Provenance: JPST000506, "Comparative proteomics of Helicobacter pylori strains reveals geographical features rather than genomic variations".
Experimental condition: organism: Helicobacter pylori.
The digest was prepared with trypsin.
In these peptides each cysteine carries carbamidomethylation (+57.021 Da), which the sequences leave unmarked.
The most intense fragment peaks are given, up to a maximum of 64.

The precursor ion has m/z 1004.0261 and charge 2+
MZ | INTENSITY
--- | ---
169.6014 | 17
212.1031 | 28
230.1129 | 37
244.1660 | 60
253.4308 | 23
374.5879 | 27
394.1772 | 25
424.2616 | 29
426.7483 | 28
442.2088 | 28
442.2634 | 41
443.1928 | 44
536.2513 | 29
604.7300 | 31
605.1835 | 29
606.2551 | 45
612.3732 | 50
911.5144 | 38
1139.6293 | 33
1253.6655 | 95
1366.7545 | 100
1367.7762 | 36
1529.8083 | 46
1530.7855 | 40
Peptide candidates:
* QTFTYLNEVDAIGLPTPK (99%)
Formula: C92H143N21O29; Error: +0.8 ppm; Intensity explained: 62%; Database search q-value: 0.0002; Protein: Endonuclease MutS2 (mutS2, O25338); Neutral mass: 2006.038 Da; Stretches of unproven order: Q1-T2, F3-T4, E8-V9, D10-I12, G13-L14, P15-T16, P17-K18
What each peak is: 244.1660: y2, 442.2634: y4, 612.3732: y6, 911.5144: y9, 1139.6293: y11, 1253.6655: y12, 1366.7545: y13, 1529.8083: y14, 230.1129: b2, 424.2616: y4-H2O, 212.1031: b2-H2O, 1367.7762: y13 13C